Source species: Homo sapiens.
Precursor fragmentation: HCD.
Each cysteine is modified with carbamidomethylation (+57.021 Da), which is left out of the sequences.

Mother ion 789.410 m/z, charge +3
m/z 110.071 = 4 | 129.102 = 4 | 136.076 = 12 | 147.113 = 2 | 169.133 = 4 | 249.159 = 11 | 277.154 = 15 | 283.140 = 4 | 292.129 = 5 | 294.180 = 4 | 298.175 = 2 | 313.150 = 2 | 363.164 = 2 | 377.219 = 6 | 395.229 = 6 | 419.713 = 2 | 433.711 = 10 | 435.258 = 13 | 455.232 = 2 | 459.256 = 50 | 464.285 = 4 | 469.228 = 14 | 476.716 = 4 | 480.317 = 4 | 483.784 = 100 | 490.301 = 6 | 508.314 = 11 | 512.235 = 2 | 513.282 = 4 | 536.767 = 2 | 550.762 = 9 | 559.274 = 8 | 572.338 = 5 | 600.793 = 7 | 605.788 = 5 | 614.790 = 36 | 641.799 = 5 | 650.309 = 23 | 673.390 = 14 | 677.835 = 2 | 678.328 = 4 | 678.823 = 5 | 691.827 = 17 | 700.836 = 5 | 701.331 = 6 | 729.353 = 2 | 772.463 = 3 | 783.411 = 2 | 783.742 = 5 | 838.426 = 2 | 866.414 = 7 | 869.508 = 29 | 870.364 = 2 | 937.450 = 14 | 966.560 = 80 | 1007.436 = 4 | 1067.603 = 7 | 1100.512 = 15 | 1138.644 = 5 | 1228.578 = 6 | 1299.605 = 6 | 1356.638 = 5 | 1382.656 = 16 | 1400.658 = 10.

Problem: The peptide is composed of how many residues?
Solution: 22 residues in total.

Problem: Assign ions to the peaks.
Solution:
483.784 → y10++
966.560 → y10+
459.256 → y5+
614.790 → b10++
869.508 → y9+
650.309 → b11++
691.827 → b12-H2O++
1382.656 → b12-H2O+
1100.512 → b9+
277.154 → b2+
937.450 → b8+
673.390 → y7+
469.228 → b8++
435.258 → y9++
136.076 → Y immonium
508.314 → int(PPVTI)
249.159 → a2+
433.711 → b7++
1400.658 → b12+
550.762 → b9++
1067.603 → y11+
866.414 → b7+
1299.605 → b11+
1228.578 → b10+
395.229 → int(TPPV)
701.331 → b12++ iso1
572.338 → y6+
605.788 → b10-H2O++
700.836 → b12++
1138.644 → y12+
292.129 → int(YQ)
641.799 → b11-NH3++
783.742 → parent-H2O+++ iso1
110.071 → H immonium
294.180 → int(PPV)
513.282 → b4+
129.102 → y1-H2O+
772.463 → y8+
147.113 → y1+
729.353 → b6+
313.150 → int(PGSA)
783.411 → parent-H2O+++
363.164 → int(AYQ)
298.175 → int(PVT)

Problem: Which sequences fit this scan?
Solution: YLVHTDHAYQATPPVTIPGSAK, probability 99%

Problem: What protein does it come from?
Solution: Zinc finger protein 704 (ZNF704, Q6ZNC4), residues 300 to 321.

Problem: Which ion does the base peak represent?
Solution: What appears at m/z 483.784 is y10++, namely the last 10 residues (PPVTIPGSAK), charge 2+.

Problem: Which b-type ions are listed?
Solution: b2, b4, b6, b7, b8, b9, b10, b11 and b12.